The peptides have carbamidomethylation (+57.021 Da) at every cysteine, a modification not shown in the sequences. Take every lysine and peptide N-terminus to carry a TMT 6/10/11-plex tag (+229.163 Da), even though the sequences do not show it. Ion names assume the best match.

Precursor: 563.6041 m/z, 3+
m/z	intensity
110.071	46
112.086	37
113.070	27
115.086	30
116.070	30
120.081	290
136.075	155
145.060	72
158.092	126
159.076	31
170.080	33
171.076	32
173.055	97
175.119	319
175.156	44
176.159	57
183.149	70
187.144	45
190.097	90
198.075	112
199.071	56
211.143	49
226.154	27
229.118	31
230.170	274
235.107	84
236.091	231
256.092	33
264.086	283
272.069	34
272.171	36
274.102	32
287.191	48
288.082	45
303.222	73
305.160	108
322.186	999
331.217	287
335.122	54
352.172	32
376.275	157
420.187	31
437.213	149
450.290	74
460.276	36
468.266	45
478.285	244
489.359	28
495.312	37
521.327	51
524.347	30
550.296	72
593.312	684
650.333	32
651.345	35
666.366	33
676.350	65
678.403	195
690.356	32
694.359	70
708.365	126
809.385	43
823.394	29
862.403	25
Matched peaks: y1 at 175.119, y2 at 322.186, y3 at 437.213, y4 at 550.296, y5 at 651.345, y6 at 708.365, y7 at 823.394, b1 at 331.217, b2 at 478.285, b3 at 593.312, b4 at 694.359, b5 at 809.385, y1-NH3 at 158.092, y2-NH3 at 305.160, y3-NH3 at 420.187, y6-H2O at 690.356, y8-H2O at 862.403, b2-H2O at 460.276, b4-H2O at 676.350, a1 at 303.222, a2 at 450.290, a4 at 666.366, int N[Deamidated]G-CO at 145.060, int GT at 159.076, int N[Deamidated]G at 173.055, int ID at 229.118, int TN[Deamidated]G-H2O at 256.092, int TN[Deamidated]G at 274.102, int N[Deamidated]GD at 288.082, imm(R-NH3) at 112.086, imm(F) at 120.081, cleaved tag at 230.170
Interpretation: TFDTN[Deamidated]GDGTIDFR [0.99]
Error: +0.7 ppm
Matched intensity: 67%
Cleavages seen: 12 of 12
Protein match: Hippocalcin-like protein 1 (HPCAL1, P37235)
Residues: 71-83
Species: Homo sapiens
Observed mass: 1687.790 Da

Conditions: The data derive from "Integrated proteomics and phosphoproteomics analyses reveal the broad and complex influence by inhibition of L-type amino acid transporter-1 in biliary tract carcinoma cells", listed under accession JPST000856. The sample under study is from Homo sapiens. Recorded for this sample: strain: KKU-213; material: biliary tract cancer cells; extract: whole proteome. Digestion enzyme: trypsin. Measured on Q Exactive.